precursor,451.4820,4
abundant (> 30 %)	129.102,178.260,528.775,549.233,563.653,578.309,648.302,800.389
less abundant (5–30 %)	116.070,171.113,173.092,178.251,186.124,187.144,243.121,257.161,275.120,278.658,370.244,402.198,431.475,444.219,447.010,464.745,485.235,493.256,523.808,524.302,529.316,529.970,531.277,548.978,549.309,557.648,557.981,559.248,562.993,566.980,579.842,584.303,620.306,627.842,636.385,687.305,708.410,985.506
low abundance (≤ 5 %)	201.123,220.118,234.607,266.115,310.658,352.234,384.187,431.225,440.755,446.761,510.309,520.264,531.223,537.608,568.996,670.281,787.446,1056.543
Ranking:
  KGSEM[Oxidation]VVAGKLQDRGPD - confident, 99%
Mods: oxidation on M5
Elemental formula: C74H127N23O27S
Monoisotopic mass: 1801.8992 Da
Backbone bonds with an ion: 11 of 16
Protein: Inter-alpha-trypsin inhibitor heavy chain H4 (ITIH4, Q14624)
Location: 487-503
Protein's organism: Homo sapiens
Precursor neutral mass: 1801.899 Da
Peak annotations: 528.775 -> y10++; 800.389 -> y7; 578.309 -> y11++; 549.233 -> b5; 648.302 -> b6; 687.305 -> y6; 493.256 -> y9++; 485.235 -> b5-CH4SO; 402.198 -> b4; 275.120 -> b5++; 186.124 -> b2; 464.745 -> y8++; 620.306 -> a6; 559.248 -> y5; 627.842 -> y12++; 985.506 -> y9; 370.244 -> internal KLQ; 584.303 -> b6-CH4SO; 257.161 -> internal AGK; 444.219 -> y4; 171.113 -> internal VA; 531.223 -> b5-H2O; 520.264 -> y10-NH3++; 1056.543 -> y10; 670.281 -> y6-NH3; 266.115 -> b5-H2O++; 384.187 -> b4-H2O

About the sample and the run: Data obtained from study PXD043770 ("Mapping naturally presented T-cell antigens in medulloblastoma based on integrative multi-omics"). The sample is from Homo sapiens. The sample: material: brain tumor tissue; clinical group: medulloblastoma; extract: HLA class II immunoprecipitation (Tü39 and L243). Peptides analyzed as is, no protease digest. Precursors were fragmented using HCD; instrument: Orbitrap Fusion Lumos.